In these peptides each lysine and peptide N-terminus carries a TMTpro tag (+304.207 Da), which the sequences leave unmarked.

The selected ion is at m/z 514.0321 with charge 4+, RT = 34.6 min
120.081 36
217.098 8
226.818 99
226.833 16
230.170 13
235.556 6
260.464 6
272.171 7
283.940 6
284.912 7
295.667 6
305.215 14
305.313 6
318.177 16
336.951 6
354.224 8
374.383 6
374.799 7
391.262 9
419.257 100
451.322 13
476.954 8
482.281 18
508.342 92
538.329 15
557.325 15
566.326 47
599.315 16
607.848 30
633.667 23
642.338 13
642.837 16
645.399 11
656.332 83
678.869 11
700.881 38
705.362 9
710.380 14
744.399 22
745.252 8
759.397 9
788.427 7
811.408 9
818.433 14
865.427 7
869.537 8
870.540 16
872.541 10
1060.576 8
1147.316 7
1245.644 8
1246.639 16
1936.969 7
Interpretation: NFSGETTRNPHGK (99%)
PTMs: only the fixed ones | Elemental formula: C76[13C]14H143N23[15N]4O27 | Monoisotopic mass: 2052.0998 Da | Mass error: -0.2 ppm | Cleavages seen: 11 of 12 | Precursor neutral mass: 2052.099 Da | Residues whose order the peaks leave open: T7-R8
Fragment assignments:
451.322	y1
508.342	y2
645.399	y3
557.325	y7^2+
607.848	y8^2+
700.881	y10^2+
744.399	y11^2+
419.257	b1
566.326	b2
710.380	b4
599.315	b8^2+
656.332	b9^2+
391.262	a1
538.329	a2
120.081	immonium F
305.215	cleaved tag

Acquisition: Protease for the digest: trypsin. The mass spectrometer used for acquisition was Orbitrap Fusion Lumos.